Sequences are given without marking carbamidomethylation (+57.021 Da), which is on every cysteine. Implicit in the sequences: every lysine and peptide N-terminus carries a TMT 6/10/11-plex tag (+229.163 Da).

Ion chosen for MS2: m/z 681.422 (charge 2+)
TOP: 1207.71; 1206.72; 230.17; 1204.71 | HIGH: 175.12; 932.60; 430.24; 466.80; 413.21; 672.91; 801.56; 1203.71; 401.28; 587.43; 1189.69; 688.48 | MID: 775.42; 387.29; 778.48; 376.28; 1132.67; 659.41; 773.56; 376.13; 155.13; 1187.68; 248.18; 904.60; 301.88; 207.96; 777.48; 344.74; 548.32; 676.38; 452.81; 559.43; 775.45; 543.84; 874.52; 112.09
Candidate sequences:
1. KTIMPGTR (0.99)
PTMs: only the fixed ones
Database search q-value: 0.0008
Organism: Mus musculus
Precursor neutral mass: 1360.829 Da
Residues the ladder does not order: P5-G6
Peaks accounted for: 230.17 is intact tag; 175.12 is y1; 932.60 is b4; 430.24 is y4; 466.80 is b4^2; 413.21 is y4-17; 672.91 is precursor-17^2; 801.56 is b3; 587.43 is b1; 688.48 is b2; 775.42 is y7; 773.56 is a3; 904.60 is a4; 559.43 is a1; 543.84 is b6^2; 112.09 is immonium R-17

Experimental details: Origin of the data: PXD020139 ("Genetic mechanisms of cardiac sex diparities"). Organism: Mus musculus. Hearts lysed with or without subcellular fractionation, reduced (TCEP), alkylated (CAM), methanol/chloroform precipitated, trypsin digested, TMT 10-plex labelled (adult) or label-free (e9.5), StageTip or high-pH reversed-phase fractionated into 10 fractions, LC-MS/MS on Q Exactive HF. Conditions of this sample: material: heart; mixed conditions: sexes and strains or genotypes in one TMT set; fraction: 3. The proteins underwent trypsin digestion. The spectra come from Q Exactive HF, and fragmentation was by HCD.